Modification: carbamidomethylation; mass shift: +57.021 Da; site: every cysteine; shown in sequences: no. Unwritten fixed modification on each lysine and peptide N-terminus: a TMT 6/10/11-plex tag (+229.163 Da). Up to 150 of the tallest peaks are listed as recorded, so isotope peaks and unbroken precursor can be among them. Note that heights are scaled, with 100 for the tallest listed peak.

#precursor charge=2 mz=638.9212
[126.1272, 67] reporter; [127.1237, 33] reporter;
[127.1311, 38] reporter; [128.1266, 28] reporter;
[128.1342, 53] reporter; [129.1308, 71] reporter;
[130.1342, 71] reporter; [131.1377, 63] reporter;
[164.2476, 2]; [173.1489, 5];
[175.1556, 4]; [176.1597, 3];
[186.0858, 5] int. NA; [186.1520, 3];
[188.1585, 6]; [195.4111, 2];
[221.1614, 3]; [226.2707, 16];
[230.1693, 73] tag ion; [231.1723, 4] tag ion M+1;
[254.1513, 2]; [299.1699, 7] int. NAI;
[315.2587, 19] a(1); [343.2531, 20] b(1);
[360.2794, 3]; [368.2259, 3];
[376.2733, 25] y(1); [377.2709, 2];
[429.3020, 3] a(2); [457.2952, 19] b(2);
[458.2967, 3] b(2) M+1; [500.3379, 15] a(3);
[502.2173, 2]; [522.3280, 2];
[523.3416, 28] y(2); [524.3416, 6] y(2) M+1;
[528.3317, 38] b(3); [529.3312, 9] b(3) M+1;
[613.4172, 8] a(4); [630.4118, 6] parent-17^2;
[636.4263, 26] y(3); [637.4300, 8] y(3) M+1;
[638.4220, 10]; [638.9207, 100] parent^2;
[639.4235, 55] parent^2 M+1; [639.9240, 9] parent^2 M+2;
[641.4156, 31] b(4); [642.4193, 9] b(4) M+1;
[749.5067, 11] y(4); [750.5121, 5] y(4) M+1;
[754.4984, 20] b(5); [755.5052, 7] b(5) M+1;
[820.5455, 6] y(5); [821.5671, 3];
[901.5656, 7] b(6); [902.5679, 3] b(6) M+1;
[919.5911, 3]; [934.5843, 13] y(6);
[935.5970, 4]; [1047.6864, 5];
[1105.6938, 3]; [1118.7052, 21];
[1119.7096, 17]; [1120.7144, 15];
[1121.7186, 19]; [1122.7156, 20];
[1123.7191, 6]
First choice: LNAILFK (0.99)
Modified residues: only the fixed ones
Calculated monoisotopic mass: 1275.8320 Da
Mass error: -3.3 ppm
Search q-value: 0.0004
Neutral mass: 1275.828 Da

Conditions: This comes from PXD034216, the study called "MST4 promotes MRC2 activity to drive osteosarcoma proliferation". The sample is from Homo sapiens. Sample details: strain: SaOS-2; material: osteosarcoma cells; tmt mix: MST4 overexpression and empty vector control, three replicates each. The sample was digested using trypsin. The mass spectrometer used was Orbitrap Fusion, with HCD as the fragmentation method.